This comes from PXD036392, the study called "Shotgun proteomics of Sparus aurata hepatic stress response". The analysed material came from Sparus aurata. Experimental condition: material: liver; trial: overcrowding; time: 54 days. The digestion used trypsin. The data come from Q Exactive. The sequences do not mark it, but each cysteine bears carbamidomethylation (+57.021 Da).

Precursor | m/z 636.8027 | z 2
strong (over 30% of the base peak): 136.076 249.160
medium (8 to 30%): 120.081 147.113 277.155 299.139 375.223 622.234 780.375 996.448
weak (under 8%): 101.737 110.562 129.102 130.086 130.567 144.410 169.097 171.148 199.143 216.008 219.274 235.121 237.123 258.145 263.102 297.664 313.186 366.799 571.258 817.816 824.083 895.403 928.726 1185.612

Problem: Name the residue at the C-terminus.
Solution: K = lysine.

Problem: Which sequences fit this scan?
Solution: IYTDFEEVEK
Certainty: very high, 99%

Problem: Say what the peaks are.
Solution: [(147.113, "y1 +K"), (375.223, "y3 +VE"), (780.375, "y6 +FEE"), (895.403, "y7 +D"), (996.448, "y8 +T"), (277.155, "b2 +IY"), (129.102, "y1-H2O"), (130.086, "y1-NH3"), (258.145, "y2-H2O"), (571.258, "y9-H2O(2+)"), (249.160, "a2"), (263.102, "int. DF"), (120.081, "imm F"), (136.076, "imm Y")]